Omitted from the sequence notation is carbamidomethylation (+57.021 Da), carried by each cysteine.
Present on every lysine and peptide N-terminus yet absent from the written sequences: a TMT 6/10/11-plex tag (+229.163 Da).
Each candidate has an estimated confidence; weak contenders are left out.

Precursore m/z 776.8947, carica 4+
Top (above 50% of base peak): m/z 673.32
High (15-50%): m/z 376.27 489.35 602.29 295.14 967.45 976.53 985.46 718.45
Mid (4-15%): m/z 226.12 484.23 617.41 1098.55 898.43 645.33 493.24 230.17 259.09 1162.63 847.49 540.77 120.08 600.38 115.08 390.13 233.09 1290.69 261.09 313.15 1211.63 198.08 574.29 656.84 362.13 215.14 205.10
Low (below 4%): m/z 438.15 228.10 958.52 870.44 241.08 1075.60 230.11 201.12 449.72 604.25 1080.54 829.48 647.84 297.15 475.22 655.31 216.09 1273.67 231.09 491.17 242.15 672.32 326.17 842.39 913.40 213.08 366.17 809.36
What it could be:
#1 GEGEAPQSLLTMEEIQSVEETQIK, 0.99
Mods: only the fixed ones; Calculated monoisotopic mass: 3103.6001 Da; Mass error: -16.2 ppm; Matched intensity: 85%; Protein: Beta-adrenergic receptor kinase 1 (Grk2, Q99MK8); Species: Mus musculus; Precursor neutral mass: 3103.550 Da
Fragment assignments: y(1) at 376.27, y(2) at 489.35, y(3) at 617.41, y(4) at 718.45, y(5) at 847.49, y(6) at 976.53, y(7) at 1075.60, y(8) at 1162.63, y(9) at 1290.69, b(4) at 602.29, b(5) at 673.32, b(7) at 898.43, b(8) at 985.46, b(9) at 1098.55, b(10) at 1211.63, y(3)-NH3 at 600.38, y(5)-H2O at 829.48, y(6)-H2O at 958.52, y(9)-NH3 at 1273.67, b(5)-H2O at 655.31, b(8)-H2O at 967.45, b(9)-H2O at 1080.54, a(4) at 574.29, a(5) at 645.33, a(7) at 870.44, int QS-H2O at 198.08, int SL at 201.12, int TM-CO at 205.10, int ET-H2O at 213.08, int LT at 215.14, int QS at 216.09, int PQ at 226.12, int TQ at 230.11, int ET at 231.09, int TM at 233.09, int EE-H2O at 241.08, int IQ at 242.15, int EE at 259.09, int ME at 261.09, int PQS-H2O at 295.14, int APQ at 297.15, int PQS at 313.15, int TME at 362.13, int MEE at 390.13, int TMEE at 491.17, cleaved tag at 230.17

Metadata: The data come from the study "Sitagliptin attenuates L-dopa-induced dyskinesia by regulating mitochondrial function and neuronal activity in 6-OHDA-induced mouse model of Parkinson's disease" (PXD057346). Biological source: Mus musculus. Experimental condition: run type: fraction series; material: striatum; mixed conditions: vehicle + L-dopa and sitagliptin + L-dopa; fraction: fraction 05. The proteins underwent trypsin digestion. Run on Orbitrap Exploris 240, fragmented with HCD.